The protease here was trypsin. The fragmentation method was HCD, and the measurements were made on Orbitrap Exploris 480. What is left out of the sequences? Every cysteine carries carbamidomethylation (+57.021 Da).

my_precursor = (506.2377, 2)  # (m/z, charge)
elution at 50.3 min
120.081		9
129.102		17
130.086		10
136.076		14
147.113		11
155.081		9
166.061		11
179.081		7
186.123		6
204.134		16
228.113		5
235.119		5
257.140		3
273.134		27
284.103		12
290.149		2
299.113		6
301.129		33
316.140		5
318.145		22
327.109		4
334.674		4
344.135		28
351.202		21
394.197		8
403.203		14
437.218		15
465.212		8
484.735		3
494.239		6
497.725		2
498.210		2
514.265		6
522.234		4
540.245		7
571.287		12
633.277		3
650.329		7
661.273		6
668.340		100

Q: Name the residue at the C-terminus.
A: Lysine (K).

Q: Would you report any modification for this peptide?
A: Yes, it is modified: carbamylation on the N-terminus.

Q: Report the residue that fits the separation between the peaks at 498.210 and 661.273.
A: Here the gap is 163.063, a match for tyrosine (Y) with its residue mass of 163.063.

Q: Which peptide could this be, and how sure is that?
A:
#1 (+43.01)-YHPGYFGK	0.85
#2 anything else	0.15

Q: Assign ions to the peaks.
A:
- y6, 668.340
- b2, 344.135
- int(PGY), 318.145
- y3, 351.202
- y1-H2O, 129.102
- y2, 204.134
- y7^2+, 403.203
- imm. Y, 136.076
- y5, 571.287
- y1, 147.113
- y1-NH3, 130.086
- imm. F, 120.081
- int(PG), 155.081
- int(PGYF), 465.212
- a1, 179.081
- b5, 661.273
- y4, 514.265
- y2-H2O, 186.123
- a2, 316.140
- int(HP), 235.119
- int(PGYFG), 522.234
- y6^2+, 334.674
- a5, 633.277
- b4, 498.210
- prec-NH3^2+, 497.725

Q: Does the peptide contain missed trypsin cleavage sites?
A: Zero missed sites.

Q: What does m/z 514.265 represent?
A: m/z 514.265 is y4: the last 4 residues (YFGK), charge 1+.

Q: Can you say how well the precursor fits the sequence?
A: Compared with the calculated m/z (506.2378), the error amounts to -0.2 ppm.